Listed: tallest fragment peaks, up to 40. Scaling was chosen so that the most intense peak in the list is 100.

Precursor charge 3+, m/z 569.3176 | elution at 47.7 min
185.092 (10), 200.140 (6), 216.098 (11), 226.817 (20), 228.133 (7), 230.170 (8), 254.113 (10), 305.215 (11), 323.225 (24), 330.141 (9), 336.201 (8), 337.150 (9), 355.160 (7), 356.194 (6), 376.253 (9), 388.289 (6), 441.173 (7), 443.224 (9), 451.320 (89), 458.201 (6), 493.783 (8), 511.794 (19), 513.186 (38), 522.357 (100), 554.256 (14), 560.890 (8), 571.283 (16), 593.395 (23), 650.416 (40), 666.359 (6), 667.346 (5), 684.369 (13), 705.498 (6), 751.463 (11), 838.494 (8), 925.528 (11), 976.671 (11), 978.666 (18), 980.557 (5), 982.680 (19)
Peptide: GASQNIIPSSTGAAK(+304.21)
Probability correct: 99%
Modifications: a TMTpro tag on K15; Molecular formula: C66[13C]7H125N19[15N]2O25; Calculated monoisotopic mass: 1704.9331 Da; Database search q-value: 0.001; Measured neutral mass: 1704.931 Da; Residues the ladder does not order: G1-S3, Q4-N5
Explained peaks: 185.092 int PS | 200.140 int NI-CO | 216.098 b3 | 228.133 int NI | 305.215 tag ion | 330.141 int SQN | 356.194 int QNI | 441.173 b5-NH3 | 443.224 int SQNI | 451.320 y1 | 458.201 b5 | 511.794 y8^2+ | 522.357 y2 | 554.256 b6-NH3 | 571.283 b6 | 593.395 y3 | 650.416 y4 | 666.359 b7-H2O | 667.346 b7-NH3 | 684.369 b7 | 751.463 y5 | 838.494 y6 | 925.528 y7

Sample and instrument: The digestion used trypsin. Mass spectrometer used: Orbitrap Fusion Lumos.